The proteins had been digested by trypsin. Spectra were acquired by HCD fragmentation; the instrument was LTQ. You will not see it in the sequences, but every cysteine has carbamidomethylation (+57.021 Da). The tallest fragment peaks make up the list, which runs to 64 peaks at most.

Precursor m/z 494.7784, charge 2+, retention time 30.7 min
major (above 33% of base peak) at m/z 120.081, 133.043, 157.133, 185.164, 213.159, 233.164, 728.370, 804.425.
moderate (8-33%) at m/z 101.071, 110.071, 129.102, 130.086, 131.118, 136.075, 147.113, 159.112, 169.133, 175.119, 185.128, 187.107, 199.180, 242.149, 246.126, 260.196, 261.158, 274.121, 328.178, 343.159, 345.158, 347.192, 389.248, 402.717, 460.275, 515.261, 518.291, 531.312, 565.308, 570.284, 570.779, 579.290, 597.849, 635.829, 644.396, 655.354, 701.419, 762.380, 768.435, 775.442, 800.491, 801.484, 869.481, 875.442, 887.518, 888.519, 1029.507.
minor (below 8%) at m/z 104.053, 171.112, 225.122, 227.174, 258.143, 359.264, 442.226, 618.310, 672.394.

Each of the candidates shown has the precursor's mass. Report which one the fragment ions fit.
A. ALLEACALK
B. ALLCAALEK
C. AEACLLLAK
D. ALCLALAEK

D, peptide ALCLALAEK. Matches (b and y ions) = 5 for A, 6 for B, 1 for C and 9 for D.

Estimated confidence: firm
Fragment annotation: 129.102 -> y1-H2O, 130.086 -> y1-NH3, 133.043 -> Imm-C(cam), 147.113 -> y1, 157.133 -> a2, 185.128 -> b2, 258.143 -> y2-H2O, 345.158 -> b3, 347.192 -> y3, 402.717 -> y7 2+, 460.275 -> y4, 531.312 -> y5, 644.396 -> y6, 804.425 -> y7
Further peaks fit a co-eluting peptide: LVLQCTLHETIR, 3+, precursor 494.94. Ions: 175.119 -> y1, 213.159 -> b2, 389.248 -> y3, 518.291 -> y4, 655.354 -> y5, 768.435 -> y6, 869.481 -> y7, 1029.507 -> y8